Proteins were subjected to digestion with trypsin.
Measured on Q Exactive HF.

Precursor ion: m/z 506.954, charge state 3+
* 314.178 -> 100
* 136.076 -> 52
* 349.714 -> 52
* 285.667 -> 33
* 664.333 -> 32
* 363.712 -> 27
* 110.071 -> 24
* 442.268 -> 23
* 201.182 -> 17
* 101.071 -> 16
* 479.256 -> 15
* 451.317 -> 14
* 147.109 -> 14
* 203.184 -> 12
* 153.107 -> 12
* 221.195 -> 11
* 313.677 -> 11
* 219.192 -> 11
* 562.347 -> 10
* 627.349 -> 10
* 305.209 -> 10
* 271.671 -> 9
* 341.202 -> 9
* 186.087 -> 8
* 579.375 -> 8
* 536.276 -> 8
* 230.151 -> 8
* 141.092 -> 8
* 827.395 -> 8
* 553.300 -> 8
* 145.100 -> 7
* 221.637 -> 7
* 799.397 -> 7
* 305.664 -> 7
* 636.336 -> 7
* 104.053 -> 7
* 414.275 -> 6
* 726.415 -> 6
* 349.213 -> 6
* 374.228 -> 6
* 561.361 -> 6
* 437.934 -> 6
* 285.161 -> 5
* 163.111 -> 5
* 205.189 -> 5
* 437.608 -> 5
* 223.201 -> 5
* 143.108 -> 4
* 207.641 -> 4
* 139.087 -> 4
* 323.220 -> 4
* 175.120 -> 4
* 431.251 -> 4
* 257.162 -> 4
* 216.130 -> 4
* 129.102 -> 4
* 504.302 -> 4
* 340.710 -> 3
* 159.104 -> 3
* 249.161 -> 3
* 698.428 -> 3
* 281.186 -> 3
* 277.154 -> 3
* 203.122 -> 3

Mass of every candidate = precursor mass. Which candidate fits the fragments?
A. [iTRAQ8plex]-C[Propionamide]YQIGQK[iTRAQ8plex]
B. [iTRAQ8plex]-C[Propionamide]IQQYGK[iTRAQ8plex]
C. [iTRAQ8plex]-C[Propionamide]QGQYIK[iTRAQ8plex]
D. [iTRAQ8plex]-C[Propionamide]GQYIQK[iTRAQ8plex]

Option D.

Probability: 90%
Assigned peaks: 451.32 [y1], 579.38 [y2], 479.26 [b1], 536.28 [b2], 664.33 [b3], 827.40 [b4], 561.36 [y2-H2O], 562.35 [y2-NH3], 636.34 [a3], 799.40 [a4], 101.07 [imm Q], 136.08 [imm Y], 305.21 [tag ion]